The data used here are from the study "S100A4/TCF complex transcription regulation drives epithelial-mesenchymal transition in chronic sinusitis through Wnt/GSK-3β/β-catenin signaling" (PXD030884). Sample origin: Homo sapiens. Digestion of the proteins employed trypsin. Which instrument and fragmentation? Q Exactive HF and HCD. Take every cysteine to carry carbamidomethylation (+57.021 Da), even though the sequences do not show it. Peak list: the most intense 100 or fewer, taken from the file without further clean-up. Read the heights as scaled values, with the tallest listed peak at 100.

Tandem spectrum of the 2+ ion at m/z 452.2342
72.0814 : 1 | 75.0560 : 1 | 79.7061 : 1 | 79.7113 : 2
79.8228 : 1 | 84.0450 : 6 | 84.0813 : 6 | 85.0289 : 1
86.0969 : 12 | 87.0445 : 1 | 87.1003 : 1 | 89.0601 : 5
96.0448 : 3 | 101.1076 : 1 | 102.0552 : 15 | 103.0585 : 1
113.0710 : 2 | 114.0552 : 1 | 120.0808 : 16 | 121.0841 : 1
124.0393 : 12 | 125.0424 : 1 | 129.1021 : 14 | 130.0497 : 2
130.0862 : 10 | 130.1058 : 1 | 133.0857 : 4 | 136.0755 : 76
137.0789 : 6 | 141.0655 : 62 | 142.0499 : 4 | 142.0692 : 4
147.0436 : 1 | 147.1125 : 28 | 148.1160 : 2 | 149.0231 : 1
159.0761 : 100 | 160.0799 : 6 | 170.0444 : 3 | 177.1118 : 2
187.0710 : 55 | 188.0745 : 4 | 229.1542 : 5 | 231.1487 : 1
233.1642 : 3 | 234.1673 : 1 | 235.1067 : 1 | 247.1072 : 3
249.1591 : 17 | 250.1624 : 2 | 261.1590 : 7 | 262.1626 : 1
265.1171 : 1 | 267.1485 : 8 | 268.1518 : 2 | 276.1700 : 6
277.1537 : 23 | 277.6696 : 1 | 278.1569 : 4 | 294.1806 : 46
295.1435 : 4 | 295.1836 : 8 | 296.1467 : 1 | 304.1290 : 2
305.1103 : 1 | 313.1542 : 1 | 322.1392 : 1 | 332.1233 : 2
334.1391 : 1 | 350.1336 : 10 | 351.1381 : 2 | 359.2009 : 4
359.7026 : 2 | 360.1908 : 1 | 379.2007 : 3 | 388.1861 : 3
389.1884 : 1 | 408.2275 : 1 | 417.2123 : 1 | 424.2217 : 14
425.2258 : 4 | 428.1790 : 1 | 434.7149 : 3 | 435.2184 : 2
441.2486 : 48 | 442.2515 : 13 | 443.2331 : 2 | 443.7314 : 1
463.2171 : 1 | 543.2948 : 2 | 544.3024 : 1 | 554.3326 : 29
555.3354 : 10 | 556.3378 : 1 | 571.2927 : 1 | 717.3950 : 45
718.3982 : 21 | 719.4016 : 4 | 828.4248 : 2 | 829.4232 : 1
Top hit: GEYLFFK
Confidence in the match: 0.99
Modifications: none
Formula: C46H62N8O11
Calculated mass: 902.4538 Da
Precursor mass error: +0.0 ppm
Share of listed intensity explained: 80%
Cleavages seen: 5 of 6
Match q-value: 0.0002
Species: Homo sapiens
Measured neutral mass: 902.454 Da
Matched peaks: 159.0761 -> a2; 136.0755 -> imm Y; 187.0710 -> b2; 441.2486 -> y3; 294.1806 -> y2; 717.3950 -> y5; 554.3326 -> y4; 147.1125 -> y1; 277.1537 -> y2-NH3; 718.3982 -> y5 13C; 120.0808 -> imm F; 102.0552 -> imm E; 129.1021 -> y1-H2O; 424.2217 -> y3-NH3; 442.2515 -> y3 13C; 86.0969 -> imm L/I; 130.0862 -> y1-NH3; 555.3354 -> y4 13C; 350.1336 -> b3; 267.1485 -> int. FF-CO; 295.1836 -> y2 13C; 261.1590 -> int. LF; 137.0789 -> imm Y 13C; 84.0813 -> imm K-NH3; 160.0799 -> a2 13C; 84.0450 -> imm E-H2O; 276.1700 -> y2-H2O; 188.0745 -> b2 13C; 359.2009 -> y5++; 719.4016 -> y5 13C2; 295.1435 -> int. FF; 278.1569 -> y2-NH3 13C; 425.2258 -> y3-NH3 13C; 233.1642 -> int. LF-CO; 148.1160 -> y1 13C; 359.7026 -> y5++ 13C; 332.1233 -> b3-H2O; 351.1381 -> b3 13C; 268.1518 -> int. FF-CO 13C; 828.4248 -> y6-H2O; 571.2927 -> int. YLFF; 556.3378 -> y4 13C2; 408.2275 -> int. LFF; 121.0841 -> imm F 13C; 101.1076 -> imm K; 262.1626 -> int. LF 13C; 829.4232 -> y6-H2O 13C; 277.6696 -> y4++; 130.1058 -> y1-H2O 13C; 296.1467 -> int. FF 13C; 322.1392 -> a3; 234.1673 -> int. LF-CO 13C; 87.1003 -> imm L/I 13C; 103.0585 -> imm E 13C; 463.2171 -> b4